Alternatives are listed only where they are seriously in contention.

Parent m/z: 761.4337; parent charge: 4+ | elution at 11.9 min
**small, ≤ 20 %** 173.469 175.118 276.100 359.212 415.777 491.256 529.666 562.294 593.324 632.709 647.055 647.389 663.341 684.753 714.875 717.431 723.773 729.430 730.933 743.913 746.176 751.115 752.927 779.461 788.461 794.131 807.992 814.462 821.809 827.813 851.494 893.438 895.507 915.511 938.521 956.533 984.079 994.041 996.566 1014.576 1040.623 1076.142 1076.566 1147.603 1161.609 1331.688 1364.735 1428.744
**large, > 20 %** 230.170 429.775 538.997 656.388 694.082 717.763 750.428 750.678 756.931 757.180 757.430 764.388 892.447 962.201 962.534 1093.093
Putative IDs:
1. (tmt)-EAAK(tmt)PTSNK(tmt)PPSALAQTTATTNR [0.99]
Share of listed intensity explained: 60%
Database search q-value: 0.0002
Source protein: Uncharacterized protein (CTHT_0062390, G0SE46)
Protein positions: 67-89
Organism: Chaetomium thermophilum
Peak labels: 175.118 is y(1) | 491.256 is y(4) | 562.294 is y(5) | 663.341 is y(6) | 764.388 is y(7) | 892.447 is y(8) | 1076.566 is y(10) | 1147.603 is y(11) | 1331.688 is y(13) | 1428.744 is y(14) | 714.875 is y(14) 2+ | 994.041 is y(17) 2+ | 1093.093 is y(19) 2+ | 895.507 is y(22) 3+ | 359.212 is b(1) | 429.775 is b(4) 2+ | 807.992 is b(9) 2+ | 538.997 is b(9) 3+ | 632.709 is b(12) 3+ | 984.079 is b(13) 2+ | 656.388 is b(13) 3+ | 1040.623 is b(14) 2+ | 694.082 is b(14) 3+ | 1076.142 is b(15) 2+ | 717.763 is b(15) 3+ | 794.131 is b(17) 3+ | 827.813 is b(18) 3+ | 851.494 is b(19) 3+ | 756.931 is precursor-H2O 4+ | 757.180 is precursor-NH3 4+ | 230.170 is cleaved tag | 757.430 is precursor-NH3 4+ isotope

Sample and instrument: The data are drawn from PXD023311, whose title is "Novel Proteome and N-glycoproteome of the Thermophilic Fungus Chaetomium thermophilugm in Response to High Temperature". Taxon: Thermochaetoides thermophila. Recorded for this sample: strain: CGMCC 3.17990; material: mycelium; medium: CCM medium; time: 3 days growth; temperature: 30, 50 and 55 °C mixed in one TMT set; fraction: 3. Proteins were digested with trypsin. Fragmentation: HCD; instrument: Q Exactive Plus.